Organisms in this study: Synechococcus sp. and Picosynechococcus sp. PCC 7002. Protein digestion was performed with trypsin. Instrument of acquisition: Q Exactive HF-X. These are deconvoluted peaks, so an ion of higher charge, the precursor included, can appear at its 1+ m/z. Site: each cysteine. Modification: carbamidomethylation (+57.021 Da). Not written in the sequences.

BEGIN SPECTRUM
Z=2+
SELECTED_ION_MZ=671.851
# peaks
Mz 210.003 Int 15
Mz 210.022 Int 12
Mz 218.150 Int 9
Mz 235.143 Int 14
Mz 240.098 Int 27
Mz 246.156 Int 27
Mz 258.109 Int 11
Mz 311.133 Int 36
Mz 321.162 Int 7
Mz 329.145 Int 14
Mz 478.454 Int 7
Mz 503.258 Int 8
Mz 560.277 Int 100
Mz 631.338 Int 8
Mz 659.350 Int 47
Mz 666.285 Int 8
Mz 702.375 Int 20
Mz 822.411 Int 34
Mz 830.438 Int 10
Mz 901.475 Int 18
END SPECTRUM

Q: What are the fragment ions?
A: [(218.15, "y2"), (240.10, "b2-H2O"), (258.11, "b2"), (311.13, "b3-H2O"), (329.15, "b3"), (631.34, "y6"), (702.38, "y7"), (830.44, "y8"), (901.48, "y9")]

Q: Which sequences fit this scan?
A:
- EQALAQAAQVDAK, near certain

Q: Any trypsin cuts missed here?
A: No missed sites.

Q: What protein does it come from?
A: Glutamyl-tRNA(Gln) amidotransferase subunit A (gatA, B1XJG8, Picosynechococcus sp.), residues 45 to 57.

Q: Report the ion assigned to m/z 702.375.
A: The ion at m/z 702.375 is y7, corresponding to the last 7 residues (AAQVDAK), charge 1+.

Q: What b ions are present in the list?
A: b2 and b3.